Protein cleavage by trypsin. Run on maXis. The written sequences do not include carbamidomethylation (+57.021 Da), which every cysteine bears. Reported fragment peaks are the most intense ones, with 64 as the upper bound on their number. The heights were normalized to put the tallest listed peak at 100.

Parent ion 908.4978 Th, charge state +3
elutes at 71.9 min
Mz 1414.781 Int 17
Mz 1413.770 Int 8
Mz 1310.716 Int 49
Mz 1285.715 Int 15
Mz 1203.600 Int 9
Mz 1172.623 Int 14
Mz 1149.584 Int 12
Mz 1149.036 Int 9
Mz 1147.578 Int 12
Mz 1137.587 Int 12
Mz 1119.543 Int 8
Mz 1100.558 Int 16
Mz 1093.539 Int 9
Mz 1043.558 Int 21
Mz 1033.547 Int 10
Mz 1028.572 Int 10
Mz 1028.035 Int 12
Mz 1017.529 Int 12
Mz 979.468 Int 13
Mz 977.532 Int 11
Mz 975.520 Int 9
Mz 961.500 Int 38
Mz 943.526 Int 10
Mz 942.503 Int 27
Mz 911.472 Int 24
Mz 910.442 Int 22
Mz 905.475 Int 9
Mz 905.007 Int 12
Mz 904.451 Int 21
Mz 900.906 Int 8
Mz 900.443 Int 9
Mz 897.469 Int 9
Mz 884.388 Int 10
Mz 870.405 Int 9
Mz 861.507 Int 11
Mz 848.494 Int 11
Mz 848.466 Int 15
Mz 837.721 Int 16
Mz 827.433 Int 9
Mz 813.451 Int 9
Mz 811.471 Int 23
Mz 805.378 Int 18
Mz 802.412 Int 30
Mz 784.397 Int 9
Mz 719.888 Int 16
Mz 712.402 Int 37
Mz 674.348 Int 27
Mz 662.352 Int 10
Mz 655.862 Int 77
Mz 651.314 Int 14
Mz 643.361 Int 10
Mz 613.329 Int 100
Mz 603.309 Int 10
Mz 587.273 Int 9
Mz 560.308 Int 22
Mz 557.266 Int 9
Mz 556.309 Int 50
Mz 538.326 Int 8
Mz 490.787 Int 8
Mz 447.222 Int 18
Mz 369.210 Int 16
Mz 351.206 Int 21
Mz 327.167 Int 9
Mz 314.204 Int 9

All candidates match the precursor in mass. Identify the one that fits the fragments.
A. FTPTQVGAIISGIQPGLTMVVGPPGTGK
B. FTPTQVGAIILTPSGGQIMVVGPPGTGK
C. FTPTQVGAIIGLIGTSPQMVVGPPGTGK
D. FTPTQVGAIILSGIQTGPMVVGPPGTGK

A, FTPTQVGAIISGIQPGLTMVVGPPGTGK.

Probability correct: 0.99
Ions assigned: 327.167 is internal-PTQ, 447.222 is b4, 556.309 is y6, 557.266 is b5-H2O, 613.329 is y7, 655.862 is y14(2+), 674.348 is b6, 712.402 is y8, 719.888 is y15(2+), 784.397 is b8-H2O, 802.412 is b8, 811.471 is y9, 848.466 is y18(2+), 897.469 is b9-H2O, 905.007 is y19(2+), 942.503 is y10, 1028.572 is b10, 1043.558 is y11, 1172.623 is b12, 1285.715 is b13, 1310.716 is y14, 1413.770 is b14